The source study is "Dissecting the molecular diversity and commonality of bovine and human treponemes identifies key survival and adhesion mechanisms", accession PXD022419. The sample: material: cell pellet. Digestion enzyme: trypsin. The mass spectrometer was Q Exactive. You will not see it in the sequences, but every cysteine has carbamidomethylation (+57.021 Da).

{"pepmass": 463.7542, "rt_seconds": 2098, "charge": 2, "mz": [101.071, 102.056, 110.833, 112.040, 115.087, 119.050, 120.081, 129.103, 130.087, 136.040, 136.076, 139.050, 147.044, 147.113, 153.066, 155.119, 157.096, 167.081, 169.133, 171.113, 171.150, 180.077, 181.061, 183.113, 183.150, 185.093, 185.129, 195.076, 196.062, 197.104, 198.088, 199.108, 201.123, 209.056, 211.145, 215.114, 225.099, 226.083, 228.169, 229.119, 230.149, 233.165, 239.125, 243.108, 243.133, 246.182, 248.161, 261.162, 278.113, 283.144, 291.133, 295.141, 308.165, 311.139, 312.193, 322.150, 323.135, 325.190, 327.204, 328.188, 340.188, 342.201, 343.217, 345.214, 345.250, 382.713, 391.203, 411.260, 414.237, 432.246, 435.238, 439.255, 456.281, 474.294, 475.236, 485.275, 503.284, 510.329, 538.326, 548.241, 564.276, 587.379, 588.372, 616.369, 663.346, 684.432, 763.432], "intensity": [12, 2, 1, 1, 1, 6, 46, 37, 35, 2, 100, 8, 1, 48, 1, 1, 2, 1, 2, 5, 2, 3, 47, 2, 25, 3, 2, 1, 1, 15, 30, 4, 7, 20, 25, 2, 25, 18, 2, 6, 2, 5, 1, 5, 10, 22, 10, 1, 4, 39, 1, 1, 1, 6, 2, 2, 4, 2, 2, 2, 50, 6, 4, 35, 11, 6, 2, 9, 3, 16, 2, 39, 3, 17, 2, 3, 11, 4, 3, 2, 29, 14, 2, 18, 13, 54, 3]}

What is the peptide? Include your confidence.
YFIASPTK (high)

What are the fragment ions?
imm F = 120.081 | y1-H2O = 129.103 | y1-NH3 = 130.087 | imm Y = 136.076 | y1 = 147.113 | y2-H2O = 230.149 | y2 = 248.161 | a2 = 283.144 | b2 = 311.139 | y3-H2O = 327.204 | y3-NH3 = 328.188 | y3 = 345.214 | y4-H2O = 414.237 | y4 = 432.246 | y5-H2O = 485.275 | y5 = 503.284 | y6 = 616.369 | y7 = 763.432
Apparently also in the isolation window: QNPLEVVK/2 at m/z 463.77, with b2 = 243.108 | y2 = 246.182 | y3 = 345.250 | y4 = 474.294 | y5 = 587.379 | y6 = 684.432